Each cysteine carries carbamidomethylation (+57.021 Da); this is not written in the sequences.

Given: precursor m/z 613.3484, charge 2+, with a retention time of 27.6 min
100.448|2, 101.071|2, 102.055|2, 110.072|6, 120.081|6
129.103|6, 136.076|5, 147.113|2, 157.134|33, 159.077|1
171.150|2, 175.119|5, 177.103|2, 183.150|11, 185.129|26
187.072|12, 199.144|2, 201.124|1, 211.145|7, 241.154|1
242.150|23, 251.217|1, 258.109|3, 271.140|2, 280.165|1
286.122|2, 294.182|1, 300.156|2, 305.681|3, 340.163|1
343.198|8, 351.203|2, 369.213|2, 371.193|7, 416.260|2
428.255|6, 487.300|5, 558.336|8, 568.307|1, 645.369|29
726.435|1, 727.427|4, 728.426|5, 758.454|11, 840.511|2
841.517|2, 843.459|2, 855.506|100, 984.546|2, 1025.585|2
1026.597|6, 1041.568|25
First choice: ALGEPLSAAQLR
Estimated confidence: firm
PTMs: none; Elemental formula: C53H92N16O17; Precursor error: -0.3 ppm; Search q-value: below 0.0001; Organism: Mus musculus; Measured neutral mass: 1224.682 Da
Explained peaks:
m/z 101.071: imm Q
m/z 102.055: imm E
m/z 157.134: a2
m/z 159.077: internal SA
m/z 175.119: y1
m/z 183.150: internal PL-CO
m/z 185.129: b2
m/z 187.072: internal GE
m/z 201.124: internal LS
m/z 211.145: internal PL
m/z 242.150: b3
m/z 271.140: internal AAQ
m/z 300.156: internal LGE
m/z 343.198: a4
m/z 369.213: internal PLSA
m/z 371.193: b4
m/z 416.260: y3
m/z 428.255: y8++
m/z 487.300: y4
m/z 558.336: y5
m/z 568.307: internal PLSAAQ
m/z 645.369: y6
m/z 758.454: y7
m/z 855.506: y8
m/z 984.546: y9
m/z 1041.568: y10

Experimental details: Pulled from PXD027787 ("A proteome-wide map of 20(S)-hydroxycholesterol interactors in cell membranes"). The biological material was derived from Mus musculus. Sample conditions: strain: NIH3T3; material: cell lysate; extract: biotinylated 20(S)-hydroxycholesterol probe pulldown. Protease for the digest: trypsin. Which fragmentation method? HCD.